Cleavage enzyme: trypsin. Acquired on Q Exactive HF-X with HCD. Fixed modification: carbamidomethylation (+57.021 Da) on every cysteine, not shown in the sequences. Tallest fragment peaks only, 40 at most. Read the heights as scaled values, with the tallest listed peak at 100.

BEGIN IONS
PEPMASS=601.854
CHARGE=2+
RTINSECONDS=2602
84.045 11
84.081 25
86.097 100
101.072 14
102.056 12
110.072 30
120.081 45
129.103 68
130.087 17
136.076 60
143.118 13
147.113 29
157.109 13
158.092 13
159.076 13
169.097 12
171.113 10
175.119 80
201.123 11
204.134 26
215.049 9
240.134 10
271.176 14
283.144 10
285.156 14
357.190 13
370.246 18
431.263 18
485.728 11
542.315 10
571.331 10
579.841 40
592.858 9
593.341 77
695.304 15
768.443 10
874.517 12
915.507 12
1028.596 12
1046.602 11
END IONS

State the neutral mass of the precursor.
1201.693 Da, where the mass equals 2 times (m/z − 1.00728).

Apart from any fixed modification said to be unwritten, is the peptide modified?
None.

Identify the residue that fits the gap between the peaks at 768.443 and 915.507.
Between the peaks lies a gap of 147.064, matching phenylalanine (F), for which the residue mass is 147.068.

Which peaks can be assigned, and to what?
175.119 y1 +R; 874.517 y7; 1046.602 y9 +AT; 768.443 b7; 915.507 b8 +F; 1028.596 b9 +L; 157.109 y1-H2O; 158.092 y1-NH3; 271.176 y2-NH3; 593.341 p-NH3++; 84.045 Q-NH3 immonium; 86.097 L/I immonium; 101.072 Q immonium; 120.081 F immonium

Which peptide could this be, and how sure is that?
1. RATPQTLFLR (99%)